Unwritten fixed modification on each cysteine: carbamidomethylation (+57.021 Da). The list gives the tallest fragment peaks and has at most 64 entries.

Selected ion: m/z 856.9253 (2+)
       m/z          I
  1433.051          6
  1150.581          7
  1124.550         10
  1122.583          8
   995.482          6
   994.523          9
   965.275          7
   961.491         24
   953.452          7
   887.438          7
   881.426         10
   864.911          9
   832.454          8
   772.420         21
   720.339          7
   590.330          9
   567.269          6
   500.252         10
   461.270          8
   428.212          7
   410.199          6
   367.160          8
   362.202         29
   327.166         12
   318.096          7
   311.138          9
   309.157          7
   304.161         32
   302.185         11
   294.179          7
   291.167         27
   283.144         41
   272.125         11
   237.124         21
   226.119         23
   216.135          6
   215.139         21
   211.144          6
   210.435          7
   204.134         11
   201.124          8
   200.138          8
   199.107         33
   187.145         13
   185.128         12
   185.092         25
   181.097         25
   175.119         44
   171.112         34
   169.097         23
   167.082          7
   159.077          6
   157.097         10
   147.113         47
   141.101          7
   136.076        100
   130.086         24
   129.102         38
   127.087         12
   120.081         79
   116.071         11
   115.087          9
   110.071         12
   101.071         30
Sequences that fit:
1. TPQTYQIDFSAVASGK - almost certain, 99%
Modified residues: none; Theoretical neutral mass: 1711.8417 Da; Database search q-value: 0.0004; Protein match: Uncharacterized protein (PTTT1_LOCUS36034, A0A8J9X5T5); Location: 12-27; Species: Phaeodactylum tricornutum; Measured neutral mass: 1711.836 Da; Order taken from the database: T1-P2, D8-A11
Identified fragments: 147.113: y1 | 204.134: y2 | 291.167: y3 | 362.202: y4 | 461.270: y5 | 881.426: y9 | 994.523: y10 | 1122.583: y11 | 199.107: b2 | 327.166: b3 | 428.212: b4 | 129.102: y1-H2O | 130.086: y1-NH3 | 181.097: b2-H2O | 309.157: b3-H2O | 410.199: b4-H2O | 171.112: a2 | 159.077: internal SA | 226.119: internal PQ | 101.071: imm(Q) | 120.081: imm(F) | 136.076: imm(Y)

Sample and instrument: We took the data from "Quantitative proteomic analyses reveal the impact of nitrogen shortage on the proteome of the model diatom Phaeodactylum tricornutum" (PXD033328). Organism: Phaeodactylum tricornutum. Peptides were produced with trypsin as the protease. Fragmentation was carried out by HCD, with Q Exactive HF as the instrument.